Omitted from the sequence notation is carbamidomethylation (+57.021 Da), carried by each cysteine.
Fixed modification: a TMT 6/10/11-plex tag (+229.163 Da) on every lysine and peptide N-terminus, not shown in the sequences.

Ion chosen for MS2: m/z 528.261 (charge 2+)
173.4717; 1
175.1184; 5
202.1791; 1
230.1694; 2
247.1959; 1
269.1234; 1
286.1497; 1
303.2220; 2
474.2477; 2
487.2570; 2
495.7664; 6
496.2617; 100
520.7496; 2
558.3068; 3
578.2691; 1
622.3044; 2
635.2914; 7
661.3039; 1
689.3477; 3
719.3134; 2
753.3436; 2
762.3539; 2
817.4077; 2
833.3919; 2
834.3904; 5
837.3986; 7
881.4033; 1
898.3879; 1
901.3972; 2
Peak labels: 175.12 -> y1 +R; 578.27 -> y5; 622.30 -> b4; 753.34 -> b5 +M; 881.40 -> b6 +Q; 286.15 -> y2-NH3; 661.30 -> y6-CH4SO; 558.31 -> b4-CH4SO; 689.35 -> b5-CH4SO; 817.41 -> b6-CH4SO; 303.22 -> a1; 496.26 -> precursor-CH4SO++; 230.17 -> tag ion
Putative IDs:
- TM(+15.99)GSMQR [good, 90%]
Modifications: oxidation on M2; Explained intensity: 74%; Taxon: Chaetomium thermophilum; Order not fixed by the main ion series: T1-M2, G3-S4

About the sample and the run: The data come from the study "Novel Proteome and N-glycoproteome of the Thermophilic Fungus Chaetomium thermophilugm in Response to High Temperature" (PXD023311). Sample origin: Thermochaetoides thermophila. Sample conditions: strain: CGMCC 3.17990; material: mycelium; medium: CCM medium; time: 3 days growth; temperature: 30, 50 and 55 °C mixed in one TMT set; fraction: 5. The proteins had been digested by trypsin. Note that the data were acquired on Q Exactive Plus with HCD fragmentation.